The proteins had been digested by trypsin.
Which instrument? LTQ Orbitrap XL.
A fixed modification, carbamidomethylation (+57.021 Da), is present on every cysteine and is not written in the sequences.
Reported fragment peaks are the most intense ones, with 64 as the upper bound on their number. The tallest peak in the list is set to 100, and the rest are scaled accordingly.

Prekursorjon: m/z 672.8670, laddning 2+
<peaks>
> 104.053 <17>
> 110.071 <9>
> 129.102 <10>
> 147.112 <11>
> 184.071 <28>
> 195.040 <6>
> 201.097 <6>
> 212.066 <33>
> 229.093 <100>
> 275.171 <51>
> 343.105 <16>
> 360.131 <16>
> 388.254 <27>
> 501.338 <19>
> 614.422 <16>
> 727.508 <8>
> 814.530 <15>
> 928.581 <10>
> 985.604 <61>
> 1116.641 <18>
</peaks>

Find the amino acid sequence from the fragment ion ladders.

Precursor at m/z 672.8670 and 2+, hence neutral mass 1343.719 Da.

Series: y; read from: C-terminus; start: water plus a proton (19.018):
y1 147.112: +128.094 = K
y? 275.171: +128.059 = a gap consistent with Q, or A + G
y? 388.254: +113.083 = L/I
y? 501.338: +113.084 = L/I
y? 614.422: +113.084 = L/I
y? 727.508: +113.086 = L/I
y? 814.530: +87.022 = S
y? 928.581: +114.051 = N
y? 985.604: +57.023 = G
y? 1116.641: +131.037 = M
Intact peptide (MH+) less the final y ion: 228.09 = a gap consistent with M + P, or N + N

b ions in order from the N-terminus, measured from a proton (1.007):
b2 229.093: +228.086 = a gap consistent with M + P, or N + N
b3 360.131: +131.038 = M

The steps fix <228.086>MGNSLLLL<128.059>K, where a mass stands for residues that they leave open. L is written for L/I.

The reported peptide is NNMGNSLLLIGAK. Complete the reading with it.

228.086 Da is NN, whose residues add up to 228.086.
128.059 Da is GA, whose residues add up to 128.059.
Peptide mass: 1343.723 Da (calculated).

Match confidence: 99%
Annotated peaks: b2 229.093, y10 985.604, y3 275.171, b2-NH3 212.066, y4 388.254, y5 501.338, y11 1116.641, imm. M 104.053, y6 614.422, b3 360.131, b3-NH3 343.105, y8 814.530, y1 147.112, y9 928.581, y1-H2O 129.102, y7 727.508, a2 201.097